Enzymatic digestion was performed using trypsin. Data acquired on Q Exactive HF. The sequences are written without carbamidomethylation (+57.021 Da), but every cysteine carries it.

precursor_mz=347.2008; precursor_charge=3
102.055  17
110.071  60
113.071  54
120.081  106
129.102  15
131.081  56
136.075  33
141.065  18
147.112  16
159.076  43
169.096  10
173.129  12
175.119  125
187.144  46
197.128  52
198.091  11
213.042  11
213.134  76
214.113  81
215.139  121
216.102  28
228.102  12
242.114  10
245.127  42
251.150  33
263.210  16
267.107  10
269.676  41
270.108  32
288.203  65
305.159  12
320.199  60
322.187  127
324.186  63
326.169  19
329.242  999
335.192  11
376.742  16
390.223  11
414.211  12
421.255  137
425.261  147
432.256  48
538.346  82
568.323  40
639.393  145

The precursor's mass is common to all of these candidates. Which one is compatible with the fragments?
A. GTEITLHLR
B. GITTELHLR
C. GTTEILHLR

GTEITLHLR, listed as A. Matched b and y ions per candidate: 10 for A, 6 for B and 7 for C.

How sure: very high, 99%
Identified fragments: [(102.055, "E immonium"), (110.071, "H immonium"), (131.081, "a2"), (141.065, "b2-H2O"), (159.076, "b2"), (175.119, "y1"), (213.134, "y3++"), (269.676, "y4++"), (270.108, "b3-H2O"), (288.203, "y2"), (320.199, "y5++"), (376.742, "y6++"), (425.261, "y3"), (432.256, "y7-H2O++"), (538.346, "y4"), (639.393, "y5")]